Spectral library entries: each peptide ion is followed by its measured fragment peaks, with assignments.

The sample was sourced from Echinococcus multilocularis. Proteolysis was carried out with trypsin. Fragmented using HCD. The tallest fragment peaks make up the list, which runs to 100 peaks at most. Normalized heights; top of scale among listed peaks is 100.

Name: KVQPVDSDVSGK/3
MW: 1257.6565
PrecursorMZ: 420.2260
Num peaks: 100
88.04 12 immonium D
101.07 5 immonium Q
101.11 9 a1
102.06 17
110.07 20
117.10 12
120.08 34
129.10 100 y1-H2O
130.05 4
130.09 22 y1-NH3
133.04 4
136.08 8
147.11 32 y1
149.02 11
157.06 7
158.09 3
169.13 71 internal-PV-CO
173.13 4
175.07 11 internal-DS-CO
175.12 13
181.13 28
183.15 5
185.06 9 internal-DS-H2O
186.12 13 y2-H2O
187.11 14 y2-NH3
191.12 4
194.08 3
194.13 4
195.11 29
196.12 10
197.13 14 internal-PV
203.07 11 internal-DS
204.13 42 y2
207.11 4
208.11 4
209.09 8
210.16 7 b2-H2O
211.11 4
212.14 40
215.10 5 internal-VD
216.16 18
225.10 3
226.12 6 internal-QP
228.13 15 internal-VQ
228.17 6 b2
240.13 4
246.16 7
253.17 5
254.17 22
262.68 32
273.16 8 y3-H2O
286.15 5
291.17 89 y3
300.08 18 internal-DSD-H2O
302.13 5 internal-VDS
302.63 3
302.67 5
309.19 5
311.21 14
312.16 25 internal-PVD
318.09 24 internal-DSD
321.19 5
325.19 3 b6-H2O++
338.22 34 b3-H2O
339.20 22 b3-NH3
349.18 4
356.23 80 b3
371.15 4
372.23 4 y4-H2O
374.24 3
389.16 7 internal-SDVS
390.23 39 y4
399.23 3
405.22 4
406.19 6
417.16 6 internal-VDSD
422.20 5
434.22 3
435.27 12 b4-H2O
436.26 5 b4-NH3
450.23 10
452.22 4 y9++
453.28 28 b4
493.22 6
496.20 6
504.19 3
505.26 20 y5
511.26 4
514.21 9 internal-PVDSD
552.35 4 b5
592.29 28 y6
597.34 17
667.38 8 b6
689.31 14 y7-H2O
707.32 56 y7
720.39 3
745.35 4
835.42 11
869.44 4 b8
934.48 4
Estimated confidence: high, 99%

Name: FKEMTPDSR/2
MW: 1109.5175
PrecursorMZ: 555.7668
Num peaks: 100
84.05 5 immonium E-H2O
84.08 25 immonium K-NH3
86.10 18
87.06 2
92.82 1
101.07 3
101.11 2 immonium K
102.06 3 immonium E
104.05 3 immonium M
110.07 6
112.09 2 immonium R-NH3
115.05 3
115.09 1
116.07 1
120.08 12 immonium F
127.09 1
129.10 100
130.09 4
131.08 3
133.04 1
136.08 2
143.12 10
147.11 8
155.12 2
157.06 7
157.11 2 y1-H2O
157.13 1
158.09 3 y1-NH3
167.08 3
171.11 3
173.13 7
175.07 5
175.12 10 y1
183.11 2
183.15 1
185.09 1
185.13 1
186.09 2
195.08 1
195.11 2
201.12 6
203.07 6
211.11 1
213.09 2
215.14 1
218.15 2
226.16 2
231.13 1
231.15 4
240.13 5
243.13 1
244.17 5
245.13 2 y2-NH3
248.16 1
259.14 3 b2-NH3
262.15 45 y2
270.18 1
272.09 2
276.17 9 b2
286.14 4
290.10 2
300.12 1 internal-PDS
302.64 4
306.16 2
315.20 2
329.18 1
330.17 1
339.17 1
357.18 2
375.21 1
387.20 2 b3-H2O
389.18 1 internal-KEM
405.21 6 b3
414.20 1
417.18 2
455.27 1
456.26 15
457.20 4 y4-NH3
473.72 1 y8-NH3++
474.23 7 y4
482.23 5 y8++
511.29 2
513.31 1
527.75 1
546.76 3
559.74 1
566.28 2
569.83 1
575.28 7 y5
577.83 1
578.33 2
587.29 1
613.30 2
624.29 1
688.31 1 y6-H2O
706.32 15 y6
715.85 1
791.34 1
817.35 5 y7-H2O
835.36 28 y7
Estimated confidence: high, 99%

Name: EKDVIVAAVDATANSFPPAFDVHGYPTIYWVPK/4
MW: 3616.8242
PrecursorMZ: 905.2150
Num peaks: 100
255.11 8 internal-ANS-H2O
258.15 13 b2
266.15 8 internal-PPA
270.11 20 internal-DAT-H2O
273.12 9 internal-ANS
286.14 19 internal-AVD
287.14 8 internal-TAN
288.12 7 internal-DAT
302.64 33
328.19 14 internal-DVI
329.19 7
331.14 9 internal-NSF-H2O
341.15 10
341.22 9 internal-VAAV
343.23 21 y3
349.15 10 internal-NSF
350.15 13
355.16 12 b3-H2O
356.16 8
357.18 23 internal-AAVD
373.17 13 b3
411.20 12
413.22 10 internal-FPPA
427.25 10 internal-DVIV
428.21 8
431.19 9 internal-PAFD
440.22 9
454.23 19 b4-H2O
472.24 13 b4
492.73 10
511.25 15
528.24 37 internal-PPAFD
543.27 7
567.31 20 b5-H2O
569.33 8
582.78 21
585.33 15 b5
591.78 17
593.31 7
599.32 8
600.31 7
627.31 15 internal-PPAFDV
634.33 13
638.35 9
639.31 24
648.33 35
656.37 9
661.33 7 internal-PTIYW
663.01 17 y17+++
666.39 18 b6-H2O
667.35 9 b6-NH3
684.39 24 b6
692.38 16 y5
715.86 15
729.86 52
737.41 12 b7-H2O
755.44 19 b7
760.40 10
763.48 10
764.37 22
801.40 10
808.46 14 b8-H2O
808.90 15
821.39 9
822.90 27
826.47 37 b8
872.43 25 b25+++
882.42 8
887.41 12
925.54 15 b9
945.49 19 y16++
956.46 11
984.46 40
994.01 100 y17++
1003.56 31 y8
1040.58 13 b10
1041.55 7
1053.51 8
1067.54 16 y18++
1071.52 10 b21-NH3++
1088.62 10
1111.58 20 b11
1112.60 7
1117.54 9
1135.53 10
1166.60 10
1216.61 7
1223.65 20 y10
1295.62 14
1360.71 15 y11
1361.70 17
1362.67 8
1458.70 18 y27-H2O++
1459.74 16
1644.77 8
1645.79 10
1743.87 25
1744.85 24
1745.82 11
1890.92 10
Estimated confidence: high, 99%

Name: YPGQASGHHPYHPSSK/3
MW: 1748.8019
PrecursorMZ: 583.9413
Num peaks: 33
127.09 10 internal-PG-CO
129.10 32 y1-H2O
136.08 100 immonium Y
147.11 17 y1
155.08 11 internal-PG
157.49 10
166.53 10
172.87 10
178.67 9
206.54 9
216.77 72
233.13 24 a2
234.15 15 y2
235.12 17 internal-HP
283.14 23 internal-PGQ
302.66 30
321.18 14 y3
372.68 13
398.18 24 internal-HPY
418.23 71 y4
476.73 13 y8++
529.59 18 y15+++
549.94 27
635.29 28
652.81 27 y12++
675.29 13
687.31 11
736.35 15 y14-H2O++
745.34 42 y14++
745.86 23
772.34 15
793.87 18 y15++
815.41 70 y7
Estimated confidence: high, 99%

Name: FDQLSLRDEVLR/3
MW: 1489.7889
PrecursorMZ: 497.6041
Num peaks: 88
103.05 6
115.09 2
116.07 1
120.07 2
120.08 100 immonium F
120.09 1
129.07 1
129.10 4
130.09 1
133.04 2
133.06 2
136.07 1
141.10 6
147.11 2
155.12 12
157.98 1
158.09 4 y1-NH3
173.13 3
175.12 17 y1
183.11 13
191.12 3
197.13 4
200.14 63
214.15 2
215.70 1
215.72 10
215.75 6
217.10 9
217.13 3
228.13 11
228.17 1
230.10 2
233.16 2
235.11 10 a2
244.09 4
245.13 1
248.16 3
258.09 8
263.10 6 b2
271.14 2
271.18 2 y2-NH3
274.12 2
280.13 2
280.16 2
302.65 8
312.16 1
341.15 2
361.24 4
371.18 7
387.15 2
387.27 4 y3
391.16 3 b3
405.16 5
406.17 1
427.24 1
450.76 1 y7++
454.21 1
472.22 2
490.24 2
491.23 1
494.28 6 y8++
516.32 6 y4
518.25 3
521.27 5
550.83 6 y9++
600.30 2
601.30 2
606.34 4 y10-NH3++
614.85 11 y10++
618.33 20
620.32 2
631.34 4 y5
663.37 2
663.85 2 y11-NH3++
672.37 8 y11++
713.39 2
747.38 3
765.40 19
770.41 4 y6-NH3
775.37 2
813.45 1
828.42 2
843.44 2 b7-NH3
888.46 4
889.47 2
970.52 4 y8-NH3
1083.62 1 y9-NH3
1434.88 1
Estimated confidence: high, 99%

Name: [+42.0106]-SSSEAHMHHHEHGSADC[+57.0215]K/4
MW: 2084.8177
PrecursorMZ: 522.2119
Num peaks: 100
147.08 16 internal-SS-CO
147.11 14 y1
157.06 7 internal-SS-H2O
171.08 5
175.07 10 internal-SS
181.06 7
189.09 6 a2
193.11 4
198.09 3
199.07 17 b2-H2O
209.10 9 internal-AH
216.77 12
217.08 8 b2
240.10 3
247.13 4 internal-HH-CO
249.10 6 internal-HE-H2O
250.08 3
258.10 5
267.11 9 internal-HE
268.09 5
269.11 11 internal-HM
271.12 4
272.11 7
275.12 11 internal-HH
286.10 13 b3-H2O
289.13 14 y2-H2O
290.11 12 y2-NH3
299.06 6
300.06 8
301.06 10
302.66 6
304.11 4 b3
307.14 100 y2
320.14 3 internal-EAH-H2O
331.12 3 internal-GSAD
338.15 6 internal-EAH
340.14 4 internal-AHM
386.16 6 internal-HHE-H2O
387.67 8 y7++
388.16 7
394.17 3
397.18 4
404.17 3 internal-HHE
406.17 5 internal-HMH
418.03 4
419.00 3
422.17 7 y3
425.18 6 internal-SEAH
436.17 4
468.19 15
470.20 4
484.21 6
493.21 6 y4
494.20 3
512.21 5
528.22 5 y13+++
543.23 3 internal-HMHH
551.89 4 y14+++
552.23 6 y14+++ isotope
556.22 4
579.22 4
580.24 9 y5
589.24 16 y10++
597.23 5
603.26 3
614.26 3
617.25 5
623.92 8 y16+++
637.26 25 y6
638.75 4
639.25 5
643.25 8
647.26 3
652.93 6 y17+++
657.77 9 y11++
665.28 3
674.27 10
693.28 3
723.30 9 y12++
729.79 4
734.28 10
752.31 5
756.31 5 y7-H2O
773.30 4
774.32 18 y7
780.30 6
782.32 11
791.82 6 y13++
809.33 4
816.83 5
825.83 15
830.34 4
871.36 10
872.34 3
880.37 3
903.36 8 y8
917.37 6
1008.40 6
1040.43 9 y9
1139.44 6
Estimated confidence: high, 99%